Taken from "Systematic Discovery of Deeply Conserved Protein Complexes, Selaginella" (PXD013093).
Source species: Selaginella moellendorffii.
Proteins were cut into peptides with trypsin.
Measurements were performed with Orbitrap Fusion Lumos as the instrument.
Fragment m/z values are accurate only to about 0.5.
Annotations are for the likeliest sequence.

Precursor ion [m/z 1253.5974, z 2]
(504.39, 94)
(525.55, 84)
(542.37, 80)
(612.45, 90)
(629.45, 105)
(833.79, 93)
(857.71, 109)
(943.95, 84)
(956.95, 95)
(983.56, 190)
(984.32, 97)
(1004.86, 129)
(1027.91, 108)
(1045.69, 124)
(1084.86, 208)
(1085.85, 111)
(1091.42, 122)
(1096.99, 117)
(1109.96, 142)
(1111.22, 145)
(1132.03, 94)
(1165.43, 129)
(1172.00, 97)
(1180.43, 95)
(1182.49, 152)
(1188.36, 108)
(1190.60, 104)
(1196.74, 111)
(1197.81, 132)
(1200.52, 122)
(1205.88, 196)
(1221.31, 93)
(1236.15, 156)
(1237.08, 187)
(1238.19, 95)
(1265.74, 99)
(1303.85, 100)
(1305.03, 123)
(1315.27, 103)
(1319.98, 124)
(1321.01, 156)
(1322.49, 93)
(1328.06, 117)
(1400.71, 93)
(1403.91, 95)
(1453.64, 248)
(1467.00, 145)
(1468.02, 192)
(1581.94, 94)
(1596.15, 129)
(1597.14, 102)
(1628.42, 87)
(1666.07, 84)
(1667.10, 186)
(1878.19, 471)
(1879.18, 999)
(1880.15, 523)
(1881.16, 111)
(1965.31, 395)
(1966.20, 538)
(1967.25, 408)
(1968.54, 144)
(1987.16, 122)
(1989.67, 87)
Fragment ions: y4 = 504.39; b5-NH3 = 525.55; b5 = 542.37; b6-NH3 = 612.45; b6 = 629.45; y7 = 833.79; y19++ = 1096.99; y11 = 1319.98; y12 = 1467.00; y14 = 1666.07; y16 = 1878.19; y17 = 1965.31; y17 isotope = 1966.20
Suggested sequence: SNLNISPDAQFDEEIETVIEDK (prob. 0.90)
PTMs: none | Chemical formula: C107H168N26O43 | Calculated mass: 2505.1759 Da | Backbone bonds with an ion: 8 of 21 | Precursor neutral mass: 2505.180 Da | Stretches of unproven order: S1-L3, N4-I5, P7-D8, A9-Q10, D12-I15, E16-V18, I19-K22